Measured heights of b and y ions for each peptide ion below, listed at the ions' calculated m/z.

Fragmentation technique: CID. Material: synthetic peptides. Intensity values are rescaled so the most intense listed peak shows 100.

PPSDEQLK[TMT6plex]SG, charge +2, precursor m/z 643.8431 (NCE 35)
595.317, 100 (y(9)++);
562.811, 50 (b(8)++);
520.329, 37 (y(3));
397.172, 25 (b(4));
890.514, 18 (y(6));
526.214, 17 (b(5));
633.413, 17 (y(4));
761.472, 17 (y(5));
606.327, 14 (b(9)++);
546.790, 12 (y(8)++);
445.761, 7 (y(6)++);
1092.573, 6 (y(8));
1189.626, 6 (y(9));
767.357, 4 (b(7));
1005.541, 4 (y(7));
282.145, 3 (b(3));
381.240, 2 (y(5)++);
654.273, 2 (b(6));
503.274, 1 (y(7)++)

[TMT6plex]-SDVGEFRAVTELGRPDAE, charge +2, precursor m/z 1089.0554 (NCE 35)
980.010, 100 (b(16)++);
873.970, 60 (b(14)++);
1015.529, 16 (b(17)++);
930.958, 10 (y(17)++);
757.384, 9 (y(7));
432.229, 7 (b(2));
717.362, 7 (b(5));
1420.727, 7 (b(11));
864.430, 6 (b(6));
922.497, 5 (b(15)++);
730.878, 4 (y(13)++);
1157.580, 4 (y(11));
1460.749, 4 (y(13));
987.474, 3 (y(9));
1020.531, 3 (b(7));
531.298, 2 (b(3));
588.319, 2 (b(4));
644.300, 2 (y(6));
767.409, 2 (b(12)++);
795.920, 2 (b(13)++);
823.910, 2 (y(15)++);
1190.637, 2 (b(9));
1291.684, 2 (b(10));
1745.882, 2 (y(16));
431.177, 1 (y(4));
710.867, 1 (b(11)++);
886.427, 1 (y(8));
1746.934, 1 (b(14))

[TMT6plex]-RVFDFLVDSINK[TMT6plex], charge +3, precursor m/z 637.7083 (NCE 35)
611.345, 100 (b(8)++);
490.319, 96 (y(2));
690.435, 64 (y(4));
374.221, 51 (b(4)++);
504.297, 47 (b(6)++);
553.832, 40 (b(7)++);
711.403, 39 (b(10)++);
805.462, 38 (y(5));
654.861, 36 (b(9)++);
768.425, 22 (b(11)++);
603.403, 20 (y(3));
376.276, 17 (y(1));
1007.588, 12 (b(6));
1164.683, 11 (y(8));
447.755, 9 (b(5)++);
904.530, 8 (y(6));
747.435, 5 (b(4));
1106.656, 5 (b(7));
894.503, 4 (b(5));
302.205, 3 (y(3)++);
1221.683, 3 (b(8));
1308.715, 3 (b(9));
316.708, 2 (b(3)++);
1017.614, 2 (y(7));
243.174, 1 (b(2)++);
386.271, 1 (b(1))

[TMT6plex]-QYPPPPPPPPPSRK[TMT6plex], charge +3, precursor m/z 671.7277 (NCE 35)
521.292, 100 (b(2));
649.893, 70 (y(10)++);
552.840, 64 (y(8)++);
601.366, 53 (y(9)++);
746.945, 37 (y(12)++);
504.314, 33 (y(7)++);
1007.620, 26 (y(7));
698.419, 24 (y(11)++);
358.229, 23 (b(1));
910.567, 20 (y(6));
1104.673, 17 (y(8));
358.734, 15 (y(4)++);
618.345, 10 (b(3));
813.514, 9 (y(5));
376.276, 6 (y(1));
1201.725, 6 (y(9));
619.409, 5 (y(3));
715.398, 5 (b(4));
812.450, 5 (b(5));
716.462, 4 (y(4));
828.477, 4 (y(13)++);
909.503, 3 (b(6));
819.454, 2 (b(13)++);
1298.778, 2 (y(10))

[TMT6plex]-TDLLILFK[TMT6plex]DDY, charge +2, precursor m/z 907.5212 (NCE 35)
816.984, 100 (b(10)++);
759.471, 39 (b(9)++);
446.245, 18 (b(2));
1029.545, 18 (y(6));
672.413, 16 (b(4));
785.497, 15 (b(5));
701.957, 12 (b(8)++);
1142.630, 11 (y(7));
1368.798, 11 (y(9));
559.329, 9 (b(3));
916.461, 8 (y(5));
1255.714, 7 (y(8));
769.393, 6 (y(4));
571.818, 4 (y(7)++);
742.416, 4 (y(10)++);
1045.650, 3 (b(7));
1483.825, 3 (y(10))

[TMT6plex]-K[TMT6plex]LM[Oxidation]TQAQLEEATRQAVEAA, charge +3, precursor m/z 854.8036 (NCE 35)
823.963, 100 (b(10)++);
1137.138, 48 (b(16)++);
759.442, 42 (b(9)++);
1087.604, 30 (b(15)++);
638.378, 18 (b(7)++);
1201.659, 18 (b(17)++);
1174.570, 15 (y(11));
916.485, 12 (y(9));
988.491, 12 (y(18)++);
538.831, 9 (b(5)++);
574.349, 9 (b(6)++);
587.428, 9 (b(1));
694.920, 9 (b(8)++);
744.400, 9 (y(7));
845.448, 9 (y(8));
1045.527, 9 (y(10));
700.512, 6 (b(2));
708.360, 6 (y(13)++);
910.005, 6 (b(12)++);
1052.085, 6 (b(14)++);
1287.654, 6 (y(12));
743.878, 3 (y(14)++);
807.908, 3 (y(15)++);
859.482, 3 (b(11)++);
1147.691, 3 (b(6))

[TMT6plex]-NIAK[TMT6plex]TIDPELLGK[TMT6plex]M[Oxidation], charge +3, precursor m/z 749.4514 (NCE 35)
607.879, 100 (b(7)++);
1032.596, 20 (y(7));
550.366, 4 (b(6)++);
720.927, 3 (b(9)++);
777.469, 3 (b(10)++);
493.824, 2 (b(5)++);
516.802, 2 (y(7)++);
580.333, 2 (y(3));
693.417, 2 (y(4));
834.011, 2 (b(11)++);
443.300, 1 (b(4)++);
1214.751, 1 (b(7))

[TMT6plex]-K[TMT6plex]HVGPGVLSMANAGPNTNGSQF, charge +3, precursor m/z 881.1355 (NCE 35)
861.000, 100 (b(13)++);
825.482, 80 (b(12)++);
768.460, 48 (b(11)++);
995.059, 31 (b(16)++);
1102.604, 29 (b(18)++);
724.487, 22 (b(2));
732.942, 19 (b(10)++);
889.511, 19 (b(14)++);
653.289, 17 (y(6));
864.385, 17 (y(8));
1174.631, 16 (b(20)++);
921.406, 15 (y(9));
1045.583, 14 (b(17)++);
567.363, 13 (b(7)++);
623.905, 13 (b(8)++);
1131.115, 13 (b(19)++);
552.241, 9 (y(5));
823.555, 9 (b(3));
1106.486, 7 (y(11));
412.281, 5 (b(3)++);
587.428, 5 (b(1));
517.829, 4 (b(6)++);
667.421, 4 (b(9)++);
992.443, 4 (y(10));
1177.523, 4 (y(12));
440.792, 3 (b(4)++);
767.332, 3 (y(7));
1027.989, 3 (y(21)++);
1607.748, 3 (y(16));
294.145, 2 (y(2));
438.198, 2 (y(4));
1246.804, 2 (b(8));
362.747, 1 (b(2)++);
1238.660, 1 (b(21)++);
1395.596, 1 (y(14));
1508.680, 1 (y(15))

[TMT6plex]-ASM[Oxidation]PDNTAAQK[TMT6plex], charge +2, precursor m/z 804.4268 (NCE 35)
861.499, 100 (y(6));
1073.579, 100 (y(8));
747.456, 60 (y(5));
535.275, 40 (b(3));
301.207, 20 (b(1));
376.276, 20 (y(1));
388.239, 20 (b(2));
504.334, 20 (y(2))

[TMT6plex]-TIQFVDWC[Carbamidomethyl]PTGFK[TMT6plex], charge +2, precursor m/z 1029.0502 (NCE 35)
933.524, 100 (b(6));
1124.576, 84 (y(7));
778.466, 59 (y(5));
1239.603, 34 (y(8));
938.497, 33 (y(6));
1279.634, 27 (b(8));
719.429, 26 (b(4));
818.497, 25 (b(5));
572.361, 21 (b(3));
1119.604, 20 (b(7));
1338.671, 17 (y(9));
376.276, 12 (y(1));
1485.740, 11 (y(10));
580.366, 10 (y(3));
1613.798, 10 (y(11));
444.302, 9 (b(2));
1681.825, 7 (b(12));
1726.882, 6 (y(12));
331.218, 4 (b(1));
523.344, 4 (y(2));
681.413, 4 (y(4));
1477.735, 4 (b(10));
1534.756, 2 (b(11));
743.374, 1 (y(10)++);
807.403, 1 (y(11)++);
863.945, 1 (y(12)++)